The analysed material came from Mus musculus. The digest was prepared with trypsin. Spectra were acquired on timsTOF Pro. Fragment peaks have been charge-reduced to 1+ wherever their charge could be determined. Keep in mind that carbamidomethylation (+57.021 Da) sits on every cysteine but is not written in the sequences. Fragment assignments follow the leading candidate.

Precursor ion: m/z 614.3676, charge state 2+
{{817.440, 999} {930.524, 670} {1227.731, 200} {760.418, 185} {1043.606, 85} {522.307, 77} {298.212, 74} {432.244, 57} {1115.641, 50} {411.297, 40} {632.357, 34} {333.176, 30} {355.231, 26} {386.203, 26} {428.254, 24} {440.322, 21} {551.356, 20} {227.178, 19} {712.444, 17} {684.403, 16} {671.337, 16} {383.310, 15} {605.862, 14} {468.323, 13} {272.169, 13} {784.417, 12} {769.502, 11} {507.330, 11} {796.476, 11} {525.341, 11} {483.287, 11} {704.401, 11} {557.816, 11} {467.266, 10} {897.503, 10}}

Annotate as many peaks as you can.
298.21 b3, 333.18 y3, 355.23 AILG internal, 386.20 GGAK[Lactyl] internal, 411.30 b4, 432.24 y4, 507.33 b6-18, 522.31 y10^2, 525.34 b6, 632.36 y5, 760.42 y7, 817.44 y8, 930.52 y9, 1043.61 y10, 1227.73 prec

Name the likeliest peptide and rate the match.
LAILGGAK[Lactyl]VADK (prob. 90%)

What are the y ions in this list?
y3, y4, y5, y7, y8, y9 and y10.

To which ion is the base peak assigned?
Ion y8 is the peak at m/z 817.440: the last 8 residues (GGAKVADK), charge 1+.

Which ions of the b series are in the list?
b3, b4 and b6.

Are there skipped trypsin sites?
It has none.